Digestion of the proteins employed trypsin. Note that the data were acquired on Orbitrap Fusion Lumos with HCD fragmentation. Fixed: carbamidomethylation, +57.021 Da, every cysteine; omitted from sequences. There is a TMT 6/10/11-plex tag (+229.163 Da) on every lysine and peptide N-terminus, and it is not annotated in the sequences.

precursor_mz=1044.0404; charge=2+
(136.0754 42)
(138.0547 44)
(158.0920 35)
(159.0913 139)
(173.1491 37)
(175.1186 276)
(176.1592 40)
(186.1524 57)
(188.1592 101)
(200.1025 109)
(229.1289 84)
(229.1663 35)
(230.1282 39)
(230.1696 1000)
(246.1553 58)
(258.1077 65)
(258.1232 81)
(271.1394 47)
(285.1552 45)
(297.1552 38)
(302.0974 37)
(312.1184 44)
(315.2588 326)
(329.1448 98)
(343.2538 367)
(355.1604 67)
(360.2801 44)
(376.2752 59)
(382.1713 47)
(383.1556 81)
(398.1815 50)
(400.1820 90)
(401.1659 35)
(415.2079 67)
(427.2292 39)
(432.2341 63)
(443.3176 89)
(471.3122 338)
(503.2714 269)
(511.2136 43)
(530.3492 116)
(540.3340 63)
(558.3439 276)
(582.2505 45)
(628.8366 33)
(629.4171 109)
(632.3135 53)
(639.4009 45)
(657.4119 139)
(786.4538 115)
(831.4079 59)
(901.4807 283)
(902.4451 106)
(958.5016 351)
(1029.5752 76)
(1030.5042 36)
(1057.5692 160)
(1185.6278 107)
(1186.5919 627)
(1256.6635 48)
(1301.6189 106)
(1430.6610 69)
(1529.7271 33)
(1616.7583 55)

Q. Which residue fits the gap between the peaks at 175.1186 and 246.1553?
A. Here the gap is 71.0367, a match for alanine (A) with its residue mass of 71.0371.

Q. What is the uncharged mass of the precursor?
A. The calculation (m/z − 1.00728) × 2 returns 2086.066 Da.

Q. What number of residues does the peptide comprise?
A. 17 amino acid residues.

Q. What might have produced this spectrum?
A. LQSVEDGVQAAQEAWAR (prob. 99%)

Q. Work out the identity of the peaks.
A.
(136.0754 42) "unknown"
(138.0547 44) "unknown"
(158.0920 35) "y1-17"
(159.0913 139) "imm. W"
(173.1491 37) "unknown"
(175.1186 276) "y1"
(176.1592 40) "unknown"
(186.1524 57) "unknown"
(188.1592 101) "unknown"
(200.1025 109) "internal-QA"
(229.1289 84) "y2-17"
(229.1663 35) "unknown"
(230.1282 39) "internal-AW-28"
(230.1696 1000) "tag ion"
(246.1553 58) "y2"
(258.1077 65) "internal-QE"
(258.1232 81) "internal-AW"
(271.1394 47) "internal-QAA"
(285.1552 45) "internal-GVQ"
(297.1552 38) "unknown"
(302.0974 37) "internal-EDG"
(312.1184 44) "unknown"
(315.2588 326) "a1"
(329.1448 98) "internal-AQE"
(343.2538 367) "b1"
(355.1604 67) "unknown"
(360.2801 44) "unknown"
(376.2752 59) "unknown"
(382.1713 47) "unknown"
(383.1556 81) "unknown"
(398.1815 50) "unknown"
(400.1820 90) "internal-DGVQ"
(401.1659 35) "internal-VEDG"
(415.2079 67) "y3-17"
(427.2292 39) "unknown"
(432.2341 63) "y3"
(443.3176 89) "a2"
(471.3122 338) "b2"
(503.2714 269) "y4"
(511.2136 43) "unknown"
(530.3492 116) "a3"
(540.3340 63) "b3-18"
(558.3439 276) "b3"
(582.2505 45) "unknown"
(628.8366 33) "unknown"
(629.4171 109) "a4"
(632.3135 53) "y5"
(639.4009 45) "b4-18"
(657.4119 139) "b4"
(786.4538 115) "b5"
(831.4079 59) "y7"
(901.4807 283) "b6"
(902.4451 106) "y8"
(958.5016 351) "b7"
(1029.5752 76) "a8"
(1030.5042 36) "y9"
(1057.5692 160) "b8"
(1185.6278 107) "b9"
(1186.5919 627) "y11"
(1256.6635 48) "b10"
(1301.6189 106) "y12"
(1430.6610 69) "y13"
(1529.7271 33) "y14"
(1616.7583 55) "y15"